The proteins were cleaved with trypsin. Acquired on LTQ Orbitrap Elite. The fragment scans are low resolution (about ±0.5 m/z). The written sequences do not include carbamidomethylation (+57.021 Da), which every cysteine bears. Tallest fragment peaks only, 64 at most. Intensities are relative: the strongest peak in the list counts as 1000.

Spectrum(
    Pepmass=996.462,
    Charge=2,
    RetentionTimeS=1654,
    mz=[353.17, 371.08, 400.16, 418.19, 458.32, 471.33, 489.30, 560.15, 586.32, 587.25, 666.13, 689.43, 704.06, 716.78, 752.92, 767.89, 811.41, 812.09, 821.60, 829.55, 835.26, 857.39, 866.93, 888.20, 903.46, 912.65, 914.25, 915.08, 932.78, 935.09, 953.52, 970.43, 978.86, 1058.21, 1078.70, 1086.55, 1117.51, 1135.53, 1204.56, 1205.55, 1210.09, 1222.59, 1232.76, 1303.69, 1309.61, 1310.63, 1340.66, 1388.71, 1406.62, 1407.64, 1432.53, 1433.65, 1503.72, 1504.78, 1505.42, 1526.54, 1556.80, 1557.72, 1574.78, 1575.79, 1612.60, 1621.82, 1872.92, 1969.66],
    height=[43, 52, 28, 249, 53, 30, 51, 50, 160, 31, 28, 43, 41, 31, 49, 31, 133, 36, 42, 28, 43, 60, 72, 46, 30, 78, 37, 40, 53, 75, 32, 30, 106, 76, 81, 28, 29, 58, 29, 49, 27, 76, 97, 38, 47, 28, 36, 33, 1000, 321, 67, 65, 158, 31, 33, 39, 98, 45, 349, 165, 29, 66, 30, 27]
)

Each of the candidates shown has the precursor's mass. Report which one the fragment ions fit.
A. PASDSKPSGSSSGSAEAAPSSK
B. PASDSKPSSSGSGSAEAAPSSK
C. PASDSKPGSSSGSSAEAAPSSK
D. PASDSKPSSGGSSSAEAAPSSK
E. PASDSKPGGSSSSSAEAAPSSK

D
The b and y ion matches total 23 for A, 23 for B, 23 for C, 26 for D and 21 for E.

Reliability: 99%
Marked peaks: 353.17 is b4-H2O, 371.08 is b4, 400.16 is y4-H2O, 418.19 is y4, 458.32 is b5, 471.33 is y5-H2O, 489.30 is y5, 560.15 is y6, 586.32 is b6, 587.25 is b6 13C, 689.43 is y7, 704.06 is y16^2, 767.89 is y17^2, 811.41 is y18^2, 857.39 is b9, 912.65 is y20^2, 953.52 is b11-H2O, 1078.70 is y12, 1135.53 is y13, 1205.55 is y14-NH3, 1222.59 is y14, 1232.76 is b14, 1303.69 is b15, 1309.61 is y15, 1310.63 is y15 13C, 1388.71 is y16-H2O, 1406.62 is y16, 1407.64 is y16 13C, 1432.53 is b16, 1433.65 is b16 13C, 1503.72 is b17, 1504.78 is b17 13C, 1556.80 is b18-H2O, 1574.78 is b18, 1575.79 is b18 13C, 1621.82 is y18